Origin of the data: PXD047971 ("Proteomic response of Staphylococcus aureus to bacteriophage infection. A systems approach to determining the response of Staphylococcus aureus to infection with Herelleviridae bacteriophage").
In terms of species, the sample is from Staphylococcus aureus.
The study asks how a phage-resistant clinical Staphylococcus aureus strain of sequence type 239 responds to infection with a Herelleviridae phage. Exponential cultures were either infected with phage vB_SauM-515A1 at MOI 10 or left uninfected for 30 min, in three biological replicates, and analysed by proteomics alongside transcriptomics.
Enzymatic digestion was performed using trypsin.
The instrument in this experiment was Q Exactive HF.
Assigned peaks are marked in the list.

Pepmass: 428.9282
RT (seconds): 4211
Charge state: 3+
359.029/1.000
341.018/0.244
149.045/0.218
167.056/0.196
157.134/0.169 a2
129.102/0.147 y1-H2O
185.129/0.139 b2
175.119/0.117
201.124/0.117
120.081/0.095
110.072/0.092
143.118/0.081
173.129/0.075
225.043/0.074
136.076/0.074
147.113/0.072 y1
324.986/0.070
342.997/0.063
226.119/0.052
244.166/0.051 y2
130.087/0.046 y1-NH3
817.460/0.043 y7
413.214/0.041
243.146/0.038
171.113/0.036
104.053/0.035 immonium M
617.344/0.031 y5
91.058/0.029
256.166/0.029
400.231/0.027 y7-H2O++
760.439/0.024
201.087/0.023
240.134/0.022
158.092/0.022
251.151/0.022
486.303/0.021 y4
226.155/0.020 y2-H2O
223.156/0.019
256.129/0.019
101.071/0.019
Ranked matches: {"LAIAVSLMNKPK": "99%"}
Mods: none; Molecular formula: C58H105N15O15S; Calculated mass: 1283.7635 Da; Bond coverage: 6 of 11; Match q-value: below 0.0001; Measured neutral mass: 1283.763 Da